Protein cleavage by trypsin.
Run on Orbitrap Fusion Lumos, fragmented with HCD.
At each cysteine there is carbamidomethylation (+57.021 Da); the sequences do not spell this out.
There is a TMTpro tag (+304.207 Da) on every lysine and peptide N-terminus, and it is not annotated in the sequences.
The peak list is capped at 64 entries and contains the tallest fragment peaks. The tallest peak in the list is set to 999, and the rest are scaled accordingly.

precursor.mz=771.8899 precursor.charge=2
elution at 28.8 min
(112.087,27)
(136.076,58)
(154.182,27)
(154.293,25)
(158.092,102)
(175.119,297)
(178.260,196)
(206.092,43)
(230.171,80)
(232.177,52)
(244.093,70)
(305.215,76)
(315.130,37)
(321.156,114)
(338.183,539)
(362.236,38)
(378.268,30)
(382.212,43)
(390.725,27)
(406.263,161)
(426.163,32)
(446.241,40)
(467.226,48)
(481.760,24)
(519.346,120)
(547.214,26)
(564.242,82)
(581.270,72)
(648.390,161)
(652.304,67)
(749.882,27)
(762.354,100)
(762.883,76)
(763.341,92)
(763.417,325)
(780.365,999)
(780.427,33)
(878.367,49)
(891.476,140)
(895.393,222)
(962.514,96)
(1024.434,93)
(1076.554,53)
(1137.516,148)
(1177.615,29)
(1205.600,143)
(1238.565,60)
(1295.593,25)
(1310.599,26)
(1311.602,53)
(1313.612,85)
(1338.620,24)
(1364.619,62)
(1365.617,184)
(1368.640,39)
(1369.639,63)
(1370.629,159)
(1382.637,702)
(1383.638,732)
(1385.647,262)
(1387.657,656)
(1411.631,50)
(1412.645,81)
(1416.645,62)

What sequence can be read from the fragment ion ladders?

In neutral form, the 2+ precursor at m/z 771.8899 has a mass of 1541.765 Da.

The y-ion series, read from the C-terminus, with a start of 19.018 (water plus a proton):
y1 175.119: +156.101 = R
y2 338.183: +163.064 = Y
y3 467.226: +129.043 = E
y4 581.270: +114.044 = N
y5 652.304: +71.034 = A
y6 780.365: +128.061 = Q
y7 895.393: +115.028 = D
y8 1024.434: +129.041 = E
y9 1137.516: +113.082 = L/I
Gap from the last y ion to MH+: 405.26 = T with the terminal +304.21

b-ion ladder, read starting at the N-terminus, from a single proton (1.007):
b1 406.263: +405.256 = T with the terminal +304.21
b2 519.346: +113.083 = L/I
b3 648.390: +129.044 = E
b4 763.417: +115.027 = D
b5 891.476: +128.059 = Q
b6 962.514: +71.038 = A
b7 1076.554: +114.040 = N
b8 1205.600: +129.046 = E
Between the last b ion and the whole peptide (MH+ - H2O): 319.16 = a gap that could be R + Y

Peptide matched to the spectrum: TLEDQANEYR, computed mass 1541.765 Da. Telling L from I takes more than these masses.

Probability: 0.99
Peak assignments:
y1 +R 175.119
y2 +Y 338.183
y3 +E 467.226
y4 +N 581.270
y5 +A 652.304
y6 +Q 780.365
y7 +D 895.393
y8 +E 1024.434
y9 +L 1137.516
b1 +T 406.263
b2 +L 519.346
b3 +E 648.390
b4 +D 763.417
b5 +Q 891.476
b6 +A 962.514
b7 +N 1076.554
b8 +E 1205.600
y1-NH3 158.092
y2-NH3 321.156
y4-NH3 564.242
y6-H2O 762.354
y6-NH3 763.341
y7-NH3 878.367
a1 378.268
precursor-H2O++ 762.883
int(DQ) 244.093
int(DQA) 315.130
Imm-R-NH3 112.087
Imm-Y 136.076
whole tag 305.215